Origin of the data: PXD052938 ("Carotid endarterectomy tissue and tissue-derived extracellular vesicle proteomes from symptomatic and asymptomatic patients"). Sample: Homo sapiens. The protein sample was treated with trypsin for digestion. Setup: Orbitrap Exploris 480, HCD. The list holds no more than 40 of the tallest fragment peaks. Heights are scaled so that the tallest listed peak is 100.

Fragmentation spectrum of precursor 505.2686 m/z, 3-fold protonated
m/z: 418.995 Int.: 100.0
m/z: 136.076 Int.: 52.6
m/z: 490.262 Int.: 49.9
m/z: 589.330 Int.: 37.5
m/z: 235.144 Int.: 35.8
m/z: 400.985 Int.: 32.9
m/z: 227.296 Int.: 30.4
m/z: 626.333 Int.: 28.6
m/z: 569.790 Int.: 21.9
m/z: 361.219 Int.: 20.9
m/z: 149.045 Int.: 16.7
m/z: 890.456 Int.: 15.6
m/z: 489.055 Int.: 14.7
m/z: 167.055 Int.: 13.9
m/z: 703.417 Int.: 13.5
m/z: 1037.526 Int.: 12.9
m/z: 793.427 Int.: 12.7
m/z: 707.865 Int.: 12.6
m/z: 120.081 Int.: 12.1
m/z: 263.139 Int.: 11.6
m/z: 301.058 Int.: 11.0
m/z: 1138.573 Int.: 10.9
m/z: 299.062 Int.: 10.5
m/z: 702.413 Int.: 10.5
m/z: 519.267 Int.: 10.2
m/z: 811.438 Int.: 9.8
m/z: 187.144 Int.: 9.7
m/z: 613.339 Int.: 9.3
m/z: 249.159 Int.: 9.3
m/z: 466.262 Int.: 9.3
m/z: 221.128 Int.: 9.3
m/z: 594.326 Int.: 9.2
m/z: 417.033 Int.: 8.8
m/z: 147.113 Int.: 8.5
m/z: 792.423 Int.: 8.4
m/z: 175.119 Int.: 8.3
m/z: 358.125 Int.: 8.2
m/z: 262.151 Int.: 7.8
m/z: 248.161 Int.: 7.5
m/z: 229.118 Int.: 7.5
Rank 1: VYLTFDELRETK, 99%
Mods: none
Calculated mass: 1512.7824 Da
Error: +1.0 ppm
Explained intensity: 33%
Bonds covered: 7 of 11
Protein: Semaphorin-3C (SEMA3C, Q99985)
Residues: 29-40
Precursor neutral mass: 1512.784 Da
Order not fixed by the main ion series: D6-E10
Identified fragments: imm F = 120.081; imm Y = 136.076; y1+ = 147.113; a2+ = 235.144; y2+ = 248.161; b2+ = 263.139; y8++ = 519.267; y9++ = 569.790; y10++ = 626.333; y11++ = 707.865; y7+ = 890.456; y8+ = 1037.526; y9+ = 1138.573
Likely interfering peptide: VPQVSTPTLVEVSR/3 at m/z 504.62, with y1+ = 175.119; y2+ = 262.151; y3+ = 361.219; y4+ = 490.262; y5+ = 589.330; y6+ = 702.413